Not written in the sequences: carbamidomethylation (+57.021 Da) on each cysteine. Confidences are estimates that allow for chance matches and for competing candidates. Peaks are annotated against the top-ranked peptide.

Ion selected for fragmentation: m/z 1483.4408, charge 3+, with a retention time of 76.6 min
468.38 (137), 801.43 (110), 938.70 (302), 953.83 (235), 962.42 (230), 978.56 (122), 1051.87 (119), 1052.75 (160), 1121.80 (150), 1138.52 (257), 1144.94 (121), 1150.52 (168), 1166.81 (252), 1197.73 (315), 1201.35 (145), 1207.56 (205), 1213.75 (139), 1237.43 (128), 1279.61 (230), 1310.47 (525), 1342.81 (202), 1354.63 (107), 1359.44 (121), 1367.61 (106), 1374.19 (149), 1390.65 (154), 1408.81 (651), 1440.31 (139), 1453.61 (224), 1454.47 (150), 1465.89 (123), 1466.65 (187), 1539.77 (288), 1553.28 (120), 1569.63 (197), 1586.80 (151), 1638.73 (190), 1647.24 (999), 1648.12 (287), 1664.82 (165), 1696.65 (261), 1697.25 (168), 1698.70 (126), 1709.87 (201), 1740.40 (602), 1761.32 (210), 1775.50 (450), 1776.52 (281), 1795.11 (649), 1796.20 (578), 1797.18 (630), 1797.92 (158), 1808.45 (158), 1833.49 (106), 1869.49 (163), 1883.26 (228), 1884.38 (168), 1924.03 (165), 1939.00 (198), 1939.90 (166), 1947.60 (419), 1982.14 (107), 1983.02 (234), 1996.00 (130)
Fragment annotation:
1213.75 → y11
1342.81 → y12
1698.70 → y15
1924.03 → y17
1310.47 → y23++
1539.77 → y27++
1647.24 → y29++
1696.65 → y30++
1740.40 → y31++
1775.50 → y32++
1883.26 → y34++
1586.80 → b15
1150.52 → b21++
1440.31 → b26++
1982.14 → b36++
468.38 → y4-H2O
1138.52 → b11-H2O
1354.63 → b13-NH3
1569.63 → b15-NH3 or y14
Candidate: PETIDQTNASVSQSQQDLIDQLLKPEVQESLTVLVDQ[+0.9840]LPK (medium, 80%)

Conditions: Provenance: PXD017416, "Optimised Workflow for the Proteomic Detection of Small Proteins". The sample originates from Bacillus subtilis subsp. subtilis str. 168. Sample details: strain: 168 trp+; material: cells (intracellular proteins); extract: Lys-C digest; method: LTQ Orbitrap Elite, CID. Method used for fragmentation: CID. Fragment tolerance: 0.5 m/z.